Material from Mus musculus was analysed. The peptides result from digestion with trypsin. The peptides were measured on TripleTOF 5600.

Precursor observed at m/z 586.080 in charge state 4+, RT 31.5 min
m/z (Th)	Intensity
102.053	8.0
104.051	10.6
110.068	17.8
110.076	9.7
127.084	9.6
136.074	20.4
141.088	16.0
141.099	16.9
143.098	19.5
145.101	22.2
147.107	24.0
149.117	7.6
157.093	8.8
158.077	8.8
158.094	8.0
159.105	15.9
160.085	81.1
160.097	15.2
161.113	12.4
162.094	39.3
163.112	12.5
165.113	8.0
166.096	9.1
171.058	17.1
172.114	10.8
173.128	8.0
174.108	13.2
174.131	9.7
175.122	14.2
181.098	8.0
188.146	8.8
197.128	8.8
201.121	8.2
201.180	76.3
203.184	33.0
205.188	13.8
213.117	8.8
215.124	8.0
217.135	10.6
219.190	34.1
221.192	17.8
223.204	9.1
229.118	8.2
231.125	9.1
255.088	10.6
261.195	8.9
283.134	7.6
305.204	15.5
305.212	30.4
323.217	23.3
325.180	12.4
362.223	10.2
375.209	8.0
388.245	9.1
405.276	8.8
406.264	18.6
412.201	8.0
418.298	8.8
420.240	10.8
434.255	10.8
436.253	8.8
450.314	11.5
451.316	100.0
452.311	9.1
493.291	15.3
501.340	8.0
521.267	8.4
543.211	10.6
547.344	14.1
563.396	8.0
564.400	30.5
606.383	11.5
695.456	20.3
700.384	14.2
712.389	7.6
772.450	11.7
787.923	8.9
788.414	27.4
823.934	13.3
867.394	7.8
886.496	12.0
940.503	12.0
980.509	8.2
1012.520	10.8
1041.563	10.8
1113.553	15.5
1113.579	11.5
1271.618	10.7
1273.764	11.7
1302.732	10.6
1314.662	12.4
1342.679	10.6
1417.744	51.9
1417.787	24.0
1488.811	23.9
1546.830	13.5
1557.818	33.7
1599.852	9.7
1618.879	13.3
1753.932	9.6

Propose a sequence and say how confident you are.
[+304.2054]-TSILRPGGSEDASAMLK[+304.2054] (almost certain)

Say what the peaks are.
451.316,y1
564.400,y2
406.264,b1
493.291,b2
606.383,b3
1302.732,b10
1417.744,b11
1488.811,b12
788.414,b13²⁺
823.934,b14²⁺
700.384,b11-H2O²⁺
1557.818,b13-H2O
102.053,imm. E
104.051,imm. M
305.212,tag ion

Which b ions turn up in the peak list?
b1, b2, b3, b10, b11, b12, b13 and b14.

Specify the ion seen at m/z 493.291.
m/z 493.291 is due to b2, that is, the first 2 residues (TS), charge 1+.

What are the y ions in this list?
y1 and y2.